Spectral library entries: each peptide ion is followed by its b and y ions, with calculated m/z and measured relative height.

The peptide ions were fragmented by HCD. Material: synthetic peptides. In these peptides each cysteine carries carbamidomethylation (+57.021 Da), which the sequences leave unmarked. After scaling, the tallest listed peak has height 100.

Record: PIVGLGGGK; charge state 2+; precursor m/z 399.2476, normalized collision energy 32
peak 147.113 6 y1; peak 204.134 12 y2; peak 211.144 41 b2; peak 261.156 19 y3; peak 310.213 3 b3; peak 318.177 47 y4; peak 367.234 2 b4; peak 431.261 17 y5; peak 488.283 58 y6; peak 587.351 100 y7;
peak 700.435 27 y8

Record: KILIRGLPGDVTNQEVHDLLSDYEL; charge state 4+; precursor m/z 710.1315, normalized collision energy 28
peak 132.102 49 y1; peak 242.186 2 b2; peak 261.145 12 y2; peak 397.784 3 b7^2; peak 424.208 4 y3; peak 446.311 2 b8^2; peak 532.335 10 b10^2; peak 581.869 15 b11^2; peak 624.355 3 b17^3; peak 632.393 13 b12^2;
peak 662.697 33 b18^3; peak 700.392 49 b19^3; peak 738.086 33 b20^3; peak 753.444 9 b14^2; peak 767.097 9 b21^3; peak 794.561 6 b7; peak 805.439 100 b22^3; peak 817.965 7 b15^2; peak 859.794 4 b23^3; peak 867.499 7 b16^2;
peak 936.029 5 b17^2; peak 993.542 10 b18^2; peak 1050.084 24 b19^2; peak 1106.626 19 b20^2; peak 1150.142 3 b21^2; peak 1162.731 3 b11; peak 1207.656 67 b22^2; peak 1289.187 4 b23^2

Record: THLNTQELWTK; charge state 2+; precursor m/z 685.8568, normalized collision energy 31
peak 147.113 15 y1; peak 239.114 100 b2; peak 248.160 23 y2; peak 352.198 36 b3; peak 434.240 18 y3; peak 466.241 6 b4; peak 547.324 13 y4; peak 612.804 4 b10^2; peak 635.333 19 y10^2; peak 676.366 7 y5;
peak 695.347 4 b6; peak 804.425 5 y6; peak 824.390 12 b7; peak 905.473 11 y7; peak 937.474 14 b8; peak 1019.516 29 y8; peak 1123.553 5 b9; peak 1132.600 50 y9

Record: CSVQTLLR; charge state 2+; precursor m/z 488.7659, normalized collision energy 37
peak 175.119 41 y1; peak 248.070 34 b2; peak 288.203 17 y2; peak 347.138 13 b3; peak 401.287 17 y3; peak 502.335 63 y4; peak 630.393 100 y5; peak 729.462 79 y6; peak 816.494 48 y7

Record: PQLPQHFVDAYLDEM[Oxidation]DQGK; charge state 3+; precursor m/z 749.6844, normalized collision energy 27
peak 147.113 3 y1; peak 204.134 16 y2; peak 226.119 100 b2; peak 332.193 18 y3; peak 339.203 48 b3; peak 351.190 54 b6^2; peak 424.724 73 b7^2; peak 447.220 6 y4; peak 474.259 31 b8^2; peak 476.208 5 y8^2;
peak 531.772 77 b9^2; peak 564.314 15 b5; peak 567.291 66 b10^2; peak 594.255 8 y5; peak 648.822 33 b11^2; peak 701.373 25 b6; peak 723.298 35 y6; peak 762.878 15 b13^2; peak 838.325 75 y7; peak 842.370 8 y14^2;
peak 947.510 8 b8; peak 951.409 61 y8; peak 954.925 51 y16^2; peak 958.430 20 b16^2; peak 1011.467 49 y17^2; peak 1062.537 7 b9; peak 1075.497 6 y18^2; peak 1114.472 30 y9; peak 1133.574 27 b10; peak 1185.509 17 y10;
peak 1296.637 22 b11; peak 1300.536 43 y11; peak 1399.605 29 y12

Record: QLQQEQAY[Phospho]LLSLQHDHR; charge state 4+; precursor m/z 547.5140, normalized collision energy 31
peak 175.119 26 y1; peak 242.150 20 b2; peak 312.178 100 y2; peak 370.208 15 b3; peak 403.207 17 y6^2; peak 427.205 17 y3; peak 446.723 86 y7^2; peak 478.229 20 y11^3; peak 498.267 24 b4; peak 503.265 99 y8^2;
peak 559.807 73 y9^2; peak 564.264 42 y4; peak 627.310 27 b5; peak 681.322 86 y10^2; peak 692.322 19 y5; peak 716.840 78 y11^2; peak 755.368 7 b6; peak 805.406 18 y6; peak 892.438 38 y7; peak 1005.522 7 y8

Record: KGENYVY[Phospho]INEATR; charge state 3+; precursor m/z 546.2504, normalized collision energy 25
peak 175.119 6 y1; peak 276.167 15 y2; peak 295.648 5 y5^2; peak 296.640 1 b5^2; peak 346.174 1 b6^2; peak 347.204 37 y3; peak 352.190 4 y6^2; peak 429.209 9 b4; peak 467.689 33 b7^2; peak 473.705 1 y7^2;
peak 476.246 44 y4; peak 523.239 7 y8^2; peak 590.289 89 y5; peak 592.273 57 b5; peak 645.774 11 b10^2; peak 691.341 100 b6; peak 703.373 27 y6; peak 934.371 76 b7; peak 946.403 38 y7; peak 1047.455 19 b8;
peak 1161.498 7 b9

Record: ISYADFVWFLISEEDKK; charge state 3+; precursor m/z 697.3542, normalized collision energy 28
peak 147.113 8 y1; peak 201.123 47 b2; peak 275.208 13 y2; peak 364.187 2 b3; peak 390.235 2 y3; peak 424.722 2 y7^2; peak 481.264 1 y8^2; peak 519.277 6 y4; peak 554.798 1 y9^2; peak 647.838 10 y10^2;
peak 648.320 14 y5; peak 697.372 98 y11^2; peak 735.352 39 y6; peak 770.906 13 y12^2; peak 796.388 6 b7; peak 828.419 40 y13^2; peak 848.436 33 y7; peak 863.938 51 y14^2; peak 945.470 90 y15^2; peak 961.520 24 y8;
peak 982.467 2 b8; peak 988.986 100 y16^2; peak 1108.589 28 y9; peak 1129.535 2 b9; peak 1294.668 45 y10; peak 1393.736 8 y11

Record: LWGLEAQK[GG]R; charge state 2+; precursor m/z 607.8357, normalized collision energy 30
peak 175.119 4 y1; peak 300.171 20 b2; peak 357.192 17 b3; peak 417.257 3 y2; peak 429.743 2 y6^2; peak 458.254 4 y7^2; peak 470.276 1 b4; peak 545.315 7 y3; peak 551.294 16 y8^2; peak 599.319 3 b5;
peak 616.353 21 y4; peak 745.395 30 y5; peak 858.479 11 y6; peak 915.501 100 y7; peak 1101.580 5 y8

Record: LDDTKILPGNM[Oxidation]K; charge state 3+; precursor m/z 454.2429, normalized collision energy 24
peak 147.113 2 y1; peak 229.118 16 b2; peak 281.636 40 y5^2; peak 294.148 1 y2; peak 338.178 3 y6^2; peak 343.690 2 b6^2; peak 344.145 2 b3; peak 400.232 4 b7^2; peak 408.191 2 y3; peak 445.193 4 b4;
peak 458.768 6 y8^2; peak 465.213 11 y4; peak 509.292 14 y9^2; peak 562.265 100 y5; peak 566.805 31 y10^2; peak 573.288 16 b5; peak 624.319 76 y11^2; peak 675.349 14 y6; peak 686.372 46 b6; peak 788.433 8 y7;
peak 799.456 10 b7

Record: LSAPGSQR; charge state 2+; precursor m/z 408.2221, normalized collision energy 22
peak 201.123 19 b2; peak 272.160 5 b3; peak 272.646 73 y5^2; peak 308.164 55 y6^2; peak 351.680 1 y7^2; peak 390.210 1 y3; peak 447.231 9 y4; peak 544.284 100 y5; peak 615.321 36 y6; peak 702.353 30 y7

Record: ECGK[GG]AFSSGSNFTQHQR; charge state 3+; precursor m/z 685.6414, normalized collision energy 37
peak 175.119 29 y1; peak 220.622 7 y3^2; peak 290.081 11 b2; peak 303.178 42 y2; peak 335.175 6 y5^2; peak 408.709 9 y6^2; peak 440.236 65 y3; peak 465.731 7 y7^2; peak 509.247 6 y8^2; peak 537.757 10 y9^2;
peak 568.295 53 y4; peak 581.273 15 y10^2; peak 589.240 3 b4; peak 624.789 14 y11^2; peak 660.277 2 b5; peak 669.343 100 y5; peak 698.324 13 y12^2; peak 733.842 11 y13^2; peak 744.315 3 b13^2; peak 807.345 3 b6;
peak 816.411 48 y6; peak 854.911 2 y14^2; peak 930.454 35 y7; peak 1017.486 20 y8; peak 1074.508 35 y9; peak 1161.540 30 y10; peak 1248.572 33 y11; peak 1395.640 10 y12; peak 1466.677 7 y13

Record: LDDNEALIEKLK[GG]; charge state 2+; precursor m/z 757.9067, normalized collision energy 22
peak 229.118 6 b2; peak 261.156 60 y1; peak 344.145 7 b3; peak 374.240 24 y2; peak 458.188 8 b4; peak 502.335 33 y3; peak 586.338 4 y9^2; peak 587.231 32 b5; peak 631.377 95 y4; peak 643.851 19 y10^2;
peak 658.268 35 b6; peak 701.365 19 y11^2; peak 744.461 100 y5; peak 771.352 39 b7; peak 857.545 67 y6; peak 884.436 27 b8; peak 928.583 63 y7; peak 1013.479 13 b9; peak 1057.625 11 y8; peak 1141.573 10 b10;
peak 1171.668 5 y9; peak 1254.658 37 b11; peak 1286.695 5 y10; peak 1401.722 2 y11